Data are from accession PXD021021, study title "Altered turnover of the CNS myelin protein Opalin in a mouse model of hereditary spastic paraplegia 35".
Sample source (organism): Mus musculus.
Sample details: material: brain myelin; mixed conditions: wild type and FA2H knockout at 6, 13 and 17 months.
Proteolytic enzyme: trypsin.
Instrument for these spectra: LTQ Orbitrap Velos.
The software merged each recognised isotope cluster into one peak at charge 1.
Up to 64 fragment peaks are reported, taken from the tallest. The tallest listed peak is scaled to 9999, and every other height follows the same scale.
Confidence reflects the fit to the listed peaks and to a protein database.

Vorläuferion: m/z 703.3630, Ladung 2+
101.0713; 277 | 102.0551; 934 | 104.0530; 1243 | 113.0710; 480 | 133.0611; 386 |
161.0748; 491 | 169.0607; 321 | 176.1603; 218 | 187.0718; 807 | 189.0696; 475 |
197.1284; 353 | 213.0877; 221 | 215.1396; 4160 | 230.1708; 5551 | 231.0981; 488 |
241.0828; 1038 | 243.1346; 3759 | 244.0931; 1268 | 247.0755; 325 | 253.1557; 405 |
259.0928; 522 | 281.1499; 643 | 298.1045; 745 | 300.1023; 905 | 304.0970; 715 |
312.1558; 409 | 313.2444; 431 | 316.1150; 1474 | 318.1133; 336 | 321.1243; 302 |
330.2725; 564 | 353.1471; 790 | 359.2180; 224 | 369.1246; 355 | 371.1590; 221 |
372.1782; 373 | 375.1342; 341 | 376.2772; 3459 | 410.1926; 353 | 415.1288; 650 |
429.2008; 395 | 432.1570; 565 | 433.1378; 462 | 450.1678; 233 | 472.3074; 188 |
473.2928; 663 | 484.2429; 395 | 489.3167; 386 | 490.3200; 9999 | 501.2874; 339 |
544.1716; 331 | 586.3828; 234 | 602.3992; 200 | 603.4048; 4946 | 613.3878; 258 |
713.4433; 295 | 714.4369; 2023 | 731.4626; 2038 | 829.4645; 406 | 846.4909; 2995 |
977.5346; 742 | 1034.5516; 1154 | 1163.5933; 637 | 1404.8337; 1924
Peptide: IEEGMDQINK(+229.16)
Match confidence: confident, 99%
Alternatives: none found
Monoisotopic mass: 1404.7122 Da
Mass error: -0.5 ppm
Backbone bonds with an ion: 8 of 9
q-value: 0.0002
Neutral mass: 1404.711 Da
Ion assignments: 376.2772 y1, 490.3200 y2, 603.4048 y3, 731.4626 y4, 846.4909 y5, 977.5346 y6, 1034.5516 y7, 1163.5933 y8, 243.1346 b2, 372.1782 b3, 429.2008 b4, 472.3074 y2-H2O, 473.2928 y2-NH3, 586.3828 y3-NH3, 714.4369 y4-NH3, 829.4645 y5-NH3, 215.1396 a2, 161.0748 internal GM-CO, 169.0607 internal EG-H2O, 187.0718 internal EG, 189.0696 internal GM, 231.0981 internal EE-CO, 241.0828 internal EE-H2O, 244.0931 internal DQ, 247.0755 internal MD, 259.0928 internal EE, 298.1045 internal EEG-H2O, 300.1023 internal EGM-H2O, 304.0970 internal GMD, 316.1150 internal EEG, 318.1133 internal EGM, 375.1342 internal MDQ, 432.1570 internal GMDQ, 433.1378 internal EGMD, 101.0713 imm. Q, 102.0551 imm. E, 104.0530 imm. M, 230.1708 cleaved tag